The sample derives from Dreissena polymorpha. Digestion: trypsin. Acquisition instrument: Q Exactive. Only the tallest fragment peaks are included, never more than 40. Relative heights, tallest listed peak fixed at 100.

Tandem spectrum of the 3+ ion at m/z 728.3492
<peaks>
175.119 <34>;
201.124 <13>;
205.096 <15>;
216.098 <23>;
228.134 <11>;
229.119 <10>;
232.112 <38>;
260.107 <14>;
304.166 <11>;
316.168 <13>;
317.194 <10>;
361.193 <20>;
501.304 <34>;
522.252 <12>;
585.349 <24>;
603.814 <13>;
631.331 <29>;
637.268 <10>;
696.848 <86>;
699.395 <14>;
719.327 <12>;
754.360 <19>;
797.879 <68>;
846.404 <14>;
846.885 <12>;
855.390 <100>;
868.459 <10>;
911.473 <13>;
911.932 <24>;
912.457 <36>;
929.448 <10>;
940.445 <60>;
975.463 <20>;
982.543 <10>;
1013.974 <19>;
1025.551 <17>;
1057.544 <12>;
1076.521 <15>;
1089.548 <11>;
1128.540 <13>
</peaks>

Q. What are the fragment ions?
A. 175.12 -> y1+ +R | 631.33 -> y5+ | 316.17 -> y5++ | 603.81 -> y10++ | 696.85 -> y12++ +GE | 754.36 -> y13++ +D | 797.88 -> y14++ +S | 855.39 -> y15++ +D | 1013.97 -> y18++ +FGI | 304.17 -> b3+ +GVF | 361.19 -> b4+ +G | 911.93 -> b17++ | 940.45 -> b18++ +G | 929.45 -> y8-NH3+ | 1076.52 -> y9-NH3+ | 846.89 -> y15-NH3++ | 201.12 -> TV internal | 205.10 -> FG internal | 229.12 -> ID internal

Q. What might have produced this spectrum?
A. GVFGIDSDGELFTVDNRGER
Probability: 99%

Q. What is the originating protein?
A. Uncharacterized protein (DPMN_144765, A0A9D4F8L6), residues 63 to 82.

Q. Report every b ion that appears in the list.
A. b3, b4, b17 and b18.